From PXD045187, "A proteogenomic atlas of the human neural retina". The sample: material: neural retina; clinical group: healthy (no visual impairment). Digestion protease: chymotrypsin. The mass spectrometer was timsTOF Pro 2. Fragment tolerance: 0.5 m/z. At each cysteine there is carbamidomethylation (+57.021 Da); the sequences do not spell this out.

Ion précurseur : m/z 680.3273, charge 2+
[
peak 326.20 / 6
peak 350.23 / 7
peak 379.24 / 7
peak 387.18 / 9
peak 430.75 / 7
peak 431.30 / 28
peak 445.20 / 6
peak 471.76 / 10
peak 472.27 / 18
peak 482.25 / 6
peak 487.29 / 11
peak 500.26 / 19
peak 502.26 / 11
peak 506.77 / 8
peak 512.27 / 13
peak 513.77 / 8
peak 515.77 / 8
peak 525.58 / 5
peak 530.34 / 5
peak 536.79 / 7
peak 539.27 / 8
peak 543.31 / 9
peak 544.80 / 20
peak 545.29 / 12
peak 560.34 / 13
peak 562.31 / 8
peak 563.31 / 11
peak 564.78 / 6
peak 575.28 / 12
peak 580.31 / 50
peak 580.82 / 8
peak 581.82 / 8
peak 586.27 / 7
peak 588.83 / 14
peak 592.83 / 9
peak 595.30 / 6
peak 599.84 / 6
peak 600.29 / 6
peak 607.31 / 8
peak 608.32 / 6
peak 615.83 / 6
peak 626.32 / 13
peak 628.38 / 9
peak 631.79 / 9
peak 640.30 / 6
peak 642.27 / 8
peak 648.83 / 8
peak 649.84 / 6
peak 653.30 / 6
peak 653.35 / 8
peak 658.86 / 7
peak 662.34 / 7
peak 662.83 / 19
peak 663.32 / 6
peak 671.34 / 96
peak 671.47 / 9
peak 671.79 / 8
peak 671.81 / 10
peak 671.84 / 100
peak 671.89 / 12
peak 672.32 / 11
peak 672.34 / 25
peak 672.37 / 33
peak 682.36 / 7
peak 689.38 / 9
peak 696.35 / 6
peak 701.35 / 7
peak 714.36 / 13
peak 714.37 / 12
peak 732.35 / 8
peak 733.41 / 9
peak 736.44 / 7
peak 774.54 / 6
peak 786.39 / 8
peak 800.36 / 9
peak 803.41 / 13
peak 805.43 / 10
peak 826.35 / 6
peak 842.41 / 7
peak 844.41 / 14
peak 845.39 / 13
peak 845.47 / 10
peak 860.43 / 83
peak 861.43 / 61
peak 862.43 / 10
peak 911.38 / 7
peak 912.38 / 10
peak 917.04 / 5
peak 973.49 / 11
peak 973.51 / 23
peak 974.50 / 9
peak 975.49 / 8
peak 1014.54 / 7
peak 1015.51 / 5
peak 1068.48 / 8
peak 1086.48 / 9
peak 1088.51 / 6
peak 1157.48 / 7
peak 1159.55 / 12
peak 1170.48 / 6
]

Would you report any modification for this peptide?
No modification to report.

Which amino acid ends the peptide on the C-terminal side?
Q, glutamine.

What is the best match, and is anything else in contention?
EAADLGNEERKQ
ID confidence: 99%

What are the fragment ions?
- b4, 387.18
- y7^2, 430.75
- y3, 431.30
- a5, 472.27
- b5-18, 482.25
- y8^2, 487.29
- b5, 500.26
- b6-18, 539.27
- y4-17 or b10^2, 543.31
- y9^2, 544.80
- y4, 560.34
- y10^2, 580.31
- y11^2, 615.83
- b7-18, 653.35
- y5, 689.38
- y6-17, 786.39
- b8, 800.36
- y6, 803.41
- y7-18, 842.41
- y7, 860.43
- b9-18, 911.38
- b9-17, 912.38
- y8, 973.51
- y8 M+1, 974.50
- b10-17, 1068.48
- y9, 1088.51
- y10, 1159.55

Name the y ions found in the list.
y3, y4, y5, y6, y7, y8, y9, y10 and y11.

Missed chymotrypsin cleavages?
Uncut after L5; total 1.

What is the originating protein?
Small acidic protein (SMAP, O00193), residues 28 to 39.